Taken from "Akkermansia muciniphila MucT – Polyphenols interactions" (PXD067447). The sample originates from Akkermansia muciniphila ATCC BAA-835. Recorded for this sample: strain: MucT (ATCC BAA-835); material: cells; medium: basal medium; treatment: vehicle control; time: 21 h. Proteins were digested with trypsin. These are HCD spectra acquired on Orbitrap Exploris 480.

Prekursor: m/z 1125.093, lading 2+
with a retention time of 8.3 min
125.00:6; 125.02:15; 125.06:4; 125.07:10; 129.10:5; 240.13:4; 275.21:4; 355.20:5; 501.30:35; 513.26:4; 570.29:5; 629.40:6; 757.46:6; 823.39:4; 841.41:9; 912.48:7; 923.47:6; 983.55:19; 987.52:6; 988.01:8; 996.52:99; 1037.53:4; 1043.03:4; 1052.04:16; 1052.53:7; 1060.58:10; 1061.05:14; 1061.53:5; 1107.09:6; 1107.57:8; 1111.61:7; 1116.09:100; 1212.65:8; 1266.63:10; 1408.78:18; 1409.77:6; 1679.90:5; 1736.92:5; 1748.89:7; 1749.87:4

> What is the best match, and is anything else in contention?
1. EKPASGPSSPVTGAPEQKPEKK (prob. 99%)

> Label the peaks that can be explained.
y1-H2O: 129.10
b2-H2O: 240.13
y2: 275.21
b3: 355.20
y4: 501.30
b5: 513.26
b6: 570.29
y5: 629.40
y6: 757.46
b9-H2O: 823.39
b9: 841.41
y18++: 912.48
b19++: 923.47
y8: 983.55
y20-H2O++: 987.52
b20++: 988.01
y20++: 996.52
b11: 1037.53
b21-H2O++: 1043.03
b21++: 1052.04
y21++: 1060.58
y10: 1111.61
precursor-H2O++: 1116.09
y11: 1212.65
b14: 1266.63
y13: 1408.78
y16: 1679.90
y17: 1736.92
b18: 1748.89

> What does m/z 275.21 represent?
Peak m/z 275.21 -> y2: the last 2 residues (KK), charge 1+.

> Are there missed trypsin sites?
1 found, after K21.